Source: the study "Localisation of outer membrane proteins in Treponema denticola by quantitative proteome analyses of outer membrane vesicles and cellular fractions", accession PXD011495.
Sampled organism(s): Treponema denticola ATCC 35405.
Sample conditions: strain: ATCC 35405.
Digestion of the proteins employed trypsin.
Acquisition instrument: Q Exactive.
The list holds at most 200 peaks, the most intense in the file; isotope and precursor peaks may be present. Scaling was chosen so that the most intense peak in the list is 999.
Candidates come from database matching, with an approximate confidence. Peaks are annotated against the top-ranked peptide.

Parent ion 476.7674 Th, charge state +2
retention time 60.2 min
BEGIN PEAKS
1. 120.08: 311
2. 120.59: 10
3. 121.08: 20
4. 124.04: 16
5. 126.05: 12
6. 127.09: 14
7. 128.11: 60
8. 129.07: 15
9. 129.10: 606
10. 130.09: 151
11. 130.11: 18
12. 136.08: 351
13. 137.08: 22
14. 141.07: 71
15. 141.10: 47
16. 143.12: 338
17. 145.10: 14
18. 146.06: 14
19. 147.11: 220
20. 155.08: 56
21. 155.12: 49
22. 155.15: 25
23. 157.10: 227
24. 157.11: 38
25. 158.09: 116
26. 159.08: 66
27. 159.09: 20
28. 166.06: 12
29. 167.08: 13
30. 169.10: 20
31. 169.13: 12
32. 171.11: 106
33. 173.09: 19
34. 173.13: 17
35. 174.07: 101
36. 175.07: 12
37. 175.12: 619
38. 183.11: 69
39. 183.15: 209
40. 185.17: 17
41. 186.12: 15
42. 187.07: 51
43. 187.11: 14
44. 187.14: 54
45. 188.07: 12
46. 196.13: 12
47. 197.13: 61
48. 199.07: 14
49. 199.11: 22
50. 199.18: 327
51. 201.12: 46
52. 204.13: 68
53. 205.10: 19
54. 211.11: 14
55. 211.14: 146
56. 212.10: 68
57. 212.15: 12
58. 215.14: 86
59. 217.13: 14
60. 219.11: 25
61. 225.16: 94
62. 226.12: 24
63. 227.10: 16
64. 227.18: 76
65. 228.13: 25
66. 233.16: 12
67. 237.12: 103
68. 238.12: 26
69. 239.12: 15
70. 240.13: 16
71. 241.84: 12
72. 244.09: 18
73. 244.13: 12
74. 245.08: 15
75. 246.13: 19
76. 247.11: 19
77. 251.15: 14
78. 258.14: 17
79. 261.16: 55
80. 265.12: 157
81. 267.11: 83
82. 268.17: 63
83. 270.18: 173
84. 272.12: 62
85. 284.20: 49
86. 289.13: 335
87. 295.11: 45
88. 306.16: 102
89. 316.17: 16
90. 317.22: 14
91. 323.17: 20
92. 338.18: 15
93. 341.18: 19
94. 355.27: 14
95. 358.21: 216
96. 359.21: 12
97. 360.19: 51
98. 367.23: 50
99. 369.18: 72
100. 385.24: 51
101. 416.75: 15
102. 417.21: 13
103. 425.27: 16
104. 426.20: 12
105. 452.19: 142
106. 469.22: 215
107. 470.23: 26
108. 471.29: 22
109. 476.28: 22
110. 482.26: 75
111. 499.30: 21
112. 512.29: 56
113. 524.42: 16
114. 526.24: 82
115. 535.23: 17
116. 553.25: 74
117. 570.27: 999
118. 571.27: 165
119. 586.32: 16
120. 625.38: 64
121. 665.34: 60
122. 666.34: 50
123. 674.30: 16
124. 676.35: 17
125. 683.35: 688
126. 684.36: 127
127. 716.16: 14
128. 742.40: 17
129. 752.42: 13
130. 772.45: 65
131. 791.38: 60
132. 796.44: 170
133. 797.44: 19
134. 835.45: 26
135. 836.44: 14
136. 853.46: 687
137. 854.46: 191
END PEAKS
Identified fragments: 175.12 (y1) | 306.16 (y2) | 469.22 (y3) | 570.27 (y4) | 683.35 (y5) | 796.44 (y6) | 853.46 (y7) | 157.10 (b2) | 270.18 (b3) | 157.11 (y1-H2O) | 158.09 (y1-NH3) | 289.13 (y2-NH3) | 452.19 (y3-NH3) | 553.25 (y4-NH3) | 665.34 (y5-H2O) | 835.45 (y7-H2O) | 836.44 (y7-NH3) | 129.10 (a2) | 143.12 (int. GL-CO) | 171.11 (int. GL) | 187.14 (int. IT-CO) | 197.13 (int. IT-H2O) | 199.18 (int. LI-CO) | 215.14 (int. IT) | 227.18 (int. LI) | 237.12 (int. TY-CO) | 247.11 (int. TY-H2O) | 265.12 (int. TY) | 267.11 (int. YM-CO) | 284.20 (int. GLI) | 295.11 (int. YM) | 385.24 (int. GLIT) | 136.08 (imm. Y) | 130.11 (a2 isotope) | 137.08 (imm. Y isotope) | 470.23 (y3 isotope) | 571.27 (y4 isotope) | 684.36 (y5 isotope) | 797.44 (y6 isotope) | 854.46 (y7 isotope)
Likeliest peptide: VGLITYMR
Assignment confidence: 0.99
Could also be: none close
PTMs: none
Formula: C43H73N11O11S
Protein: DNA topoisomerase 1 (topA, Q73NE5)
Residues: 311-318
Measured neutral mass: 951.520 Da
Residues whose order the peaks leave open: none